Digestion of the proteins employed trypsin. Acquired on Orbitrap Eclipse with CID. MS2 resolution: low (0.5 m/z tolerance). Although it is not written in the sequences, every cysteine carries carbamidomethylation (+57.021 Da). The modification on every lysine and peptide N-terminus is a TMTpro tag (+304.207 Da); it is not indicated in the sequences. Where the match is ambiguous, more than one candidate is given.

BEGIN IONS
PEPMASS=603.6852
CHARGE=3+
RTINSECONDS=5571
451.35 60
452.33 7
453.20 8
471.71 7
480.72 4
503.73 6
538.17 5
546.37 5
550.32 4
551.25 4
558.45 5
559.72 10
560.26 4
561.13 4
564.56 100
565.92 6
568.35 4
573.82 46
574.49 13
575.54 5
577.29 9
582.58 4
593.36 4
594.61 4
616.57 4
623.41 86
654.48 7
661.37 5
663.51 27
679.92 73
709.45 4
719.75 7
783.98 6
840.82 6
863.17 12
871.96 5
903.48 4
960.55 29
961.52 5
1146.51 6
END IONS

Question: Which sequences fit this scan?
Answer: GPVDETGWVIK (confidence 99%)

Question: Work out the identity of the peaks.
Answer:
y1 451.35
b3 558.45
y7-H2O 2+ 559.72
y2 564.56
b8 2+ 573.82
b9 2+ 623.41
y3 663.51
b10 2+ 679.92
b6 903.48
b7 960.55
b7 M+1 961.52
b8 1146.51